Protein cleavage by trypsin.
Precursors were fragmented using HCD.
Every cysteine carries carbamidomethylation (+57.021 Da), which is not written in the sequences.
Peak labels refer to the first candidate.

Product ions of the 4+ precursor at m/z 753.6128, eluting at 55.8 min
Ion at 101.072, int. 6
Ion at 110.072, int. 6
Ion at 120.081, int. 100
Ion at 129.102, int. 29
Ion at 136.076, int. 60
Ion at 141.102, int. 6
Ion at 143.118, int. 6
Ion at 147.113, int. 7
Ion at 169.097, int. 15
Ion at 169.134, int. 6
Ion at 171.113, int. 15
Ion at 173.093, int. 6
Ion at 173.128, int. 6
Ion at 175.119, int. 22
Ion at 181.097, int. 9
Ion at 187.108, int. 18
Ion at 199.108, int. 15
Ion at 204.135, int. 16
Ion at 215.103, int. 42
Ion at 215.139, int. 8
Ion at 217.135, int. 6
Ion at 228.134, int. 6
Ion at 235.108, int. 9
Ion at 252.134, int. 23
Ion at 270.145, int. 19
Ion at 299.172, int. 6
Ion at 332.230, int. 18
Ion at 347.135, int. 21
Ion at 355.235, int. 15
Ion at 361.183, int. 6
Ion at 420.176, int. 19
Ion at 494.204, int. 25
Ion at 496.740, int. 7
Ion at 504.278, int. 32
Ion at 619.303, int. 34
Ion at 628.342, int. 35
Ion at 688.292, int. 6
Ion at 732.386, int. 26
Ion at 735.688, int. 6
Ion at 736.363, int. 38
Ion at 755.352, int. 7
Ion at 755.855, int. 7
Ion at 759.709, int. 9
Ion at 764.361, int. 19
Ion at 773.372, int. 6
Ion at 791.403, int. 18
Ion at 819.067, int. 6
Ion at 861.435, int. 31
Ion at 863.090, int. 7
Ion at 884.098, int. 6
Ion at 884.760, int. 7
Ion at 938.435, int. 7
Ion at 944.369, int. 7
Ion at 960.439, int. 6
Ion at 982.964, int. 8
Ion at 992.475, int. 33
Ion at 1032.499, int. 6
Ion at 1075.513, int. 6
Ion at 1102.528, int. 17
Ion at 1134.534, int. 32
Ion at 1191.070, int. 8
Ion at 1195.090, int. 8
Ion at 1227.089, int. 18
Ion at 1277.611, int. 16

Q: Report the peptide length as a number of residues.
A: Its length is 28 residues.

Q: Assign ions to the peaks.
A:
120.08 → immonium F
215.10 → b2
619.30 → y6
992.48 → y9
1134.53 → y21++
504.28 → y5
861.44 → y8
129.10 → y1-H2O
732.39 → y7
252.13 → PTA-H2O internal
270.15 → PTA internal
187.11 → a2
332.23 → y3
1102.53 → y21-CH4SO++
204.14 → y2
199.11 → PT internal
171.11 → IG internal
181.10 → PT-H2O internal
982.96 → y18++
1191.07 → y22++
215.14 → TL internal
496.74 → y9++
147.11 → y1
143.12 → IG-CO internal
1032.50 → y19++
884.10 → y25+++
173.09 → TA internal

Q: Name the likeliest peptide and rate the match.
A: VDFPTAIGM[Oxidation]VVERDDGSTLMEIDGDKGK
Confidence: 99%

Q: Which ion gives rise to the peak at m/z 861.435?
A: Ion: y8. m/z: 861.435. Corresponds to the last 8 residues (EIDGDKGK), charge 1+.

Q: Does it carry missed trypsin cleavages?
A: It contains 2, located after R13 and K26.

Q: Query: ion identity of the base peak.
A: m/z 120.081 is due to immonium F, that is, the immonium ion of phenylalanine.